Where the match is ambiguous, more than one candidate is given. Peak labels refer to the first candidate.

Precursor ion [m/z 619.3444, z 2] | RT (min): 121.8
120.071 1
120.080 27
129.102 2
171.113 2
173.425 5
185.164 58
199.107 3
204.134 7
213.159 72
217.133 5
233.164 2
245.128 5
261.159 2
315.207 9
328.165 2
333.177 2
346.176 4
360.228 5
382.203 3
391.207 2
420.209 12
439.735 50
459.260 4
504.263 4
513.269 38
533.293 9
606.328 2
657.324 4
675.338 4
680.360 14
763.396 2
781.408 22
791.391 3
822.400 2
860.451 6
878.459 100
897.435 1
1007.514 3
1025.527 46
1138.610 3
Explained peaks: 204.134 -> y2 +GK, 333.177 -> y3 +E, 420.209 -> y4 +S, 533.293 -> y5 +L, 680.360 -> y6 +F, 781.408 -> y7 +T, 391.207 -> y7^2, 878.459 -> y8 +P, 439.735 -> y8^2, 1025.527 -> y9 +F, 513.269 -> y9^2, 1138.610 -> y10 +L, 213.159 -> b2 +VL, 360.228 -> b3 +F, 129.102 -> y1-18, 763.396 -> y7-18, 382.203 -> y7-18^2, 860.451 -> y8-18, 1007.514 -> y9-18, 504.263 -> y9-18^2, 185.164 -> a2, 171.113 -> internal PT-28, 199.107 -> internal PT, 217.133 -> internal FP-28, 233.164 -> internal LF-28, 245.128 -> internal FP, 261.159 -> internal LF, 328.165 -> internal FPT-18, 346.176 -> internal FPT, 459.260 -> internal LFPT, 675.338 -> internal PTFLSE, 120.080 -> immonium F
Plausible peptides:
- VLFPTFLSEGK, 0.99
Modified residues: none
Explained intensity: 95%
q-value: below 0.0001
Protein's organism: Enterocloster citroniae
Observed mass: 1236.674 Da
Residues whose order the peaks leave open: G10-K11

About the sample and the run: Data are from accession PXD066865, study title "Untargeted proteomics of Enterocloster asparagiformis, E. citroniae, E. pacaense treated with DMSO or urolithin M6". Digestion protease: trypsin. Acquisition instrument: Orbitrap Fusion.